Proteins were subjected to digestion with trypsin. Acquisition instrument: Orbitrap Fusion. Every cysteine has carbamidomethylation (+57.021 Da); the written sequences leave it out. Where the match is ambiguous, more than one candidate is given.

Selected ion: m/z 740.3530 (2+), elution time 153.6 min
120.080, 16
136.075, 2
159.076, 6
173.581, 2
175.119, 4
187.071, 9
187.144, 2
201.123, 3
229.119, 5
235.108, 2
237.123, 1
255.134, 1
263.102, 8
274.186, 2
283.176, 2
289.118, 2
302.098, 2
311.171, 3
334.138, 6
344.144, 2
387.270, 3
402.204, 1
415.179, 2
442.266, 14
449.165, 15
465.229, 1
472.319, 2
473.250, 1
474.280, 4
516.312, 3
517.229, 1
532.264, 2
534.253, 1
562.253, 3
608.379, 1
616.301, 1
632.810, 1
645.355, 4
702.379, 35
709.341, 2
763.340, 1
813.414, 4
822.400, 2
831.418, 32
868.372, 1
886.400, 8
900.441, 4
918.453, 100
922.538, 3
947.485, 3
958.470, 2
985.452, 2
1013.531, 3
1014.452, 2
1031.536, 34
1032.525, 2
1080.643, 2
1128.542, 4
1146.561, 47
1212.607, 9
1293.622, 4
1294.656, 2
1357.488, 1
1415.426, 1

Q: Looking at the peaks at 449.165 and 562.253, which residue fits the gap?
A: Observed difference: 113.088. Matching residue: leucine or isoleucine (L/I). Residue mass: 113.084.

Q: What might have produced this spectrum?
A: DAFDLSEGEEIVR (confidence 99%)

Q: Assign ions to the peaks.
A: y8 (918.45), y10 (1146.56), y6 (702.38), y9 (1031.54), y7 (831.42), F immonium (120.08), b4 (449.17), b2 (187.07), FD internal (263.10), a2 (159.08), b3 (334.14), DL internal (229.12), y1 (175.12), y10-H2O (1128.54), y7-H2O (813.41), y8-H2O (900.44), y5 (645.36), y11 (1293.62), y4 (516.31), y3 (387.27), LS internal (201.12), b5 (562.25), y9-H2O (1013.53), y2 (274.19), FD-CO internal (235.11), a5 (534.25)

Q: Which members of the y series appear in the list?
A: y1, y2, y3, y4, y5, y6, y7, y8, y9, y10 and y11.

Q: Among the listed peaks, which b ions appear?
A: b2, b3, b4 and b5.

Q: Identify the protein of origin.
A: Lysine--tRNA ligase (lysS, A0A2I1I1U7), residues 335 to 347 (other genes whose proteins hold it: 1).

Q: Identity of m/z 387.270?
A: The ion y3 accounts for m/z 387.270: the last 3 residues (IVR), charge 1+.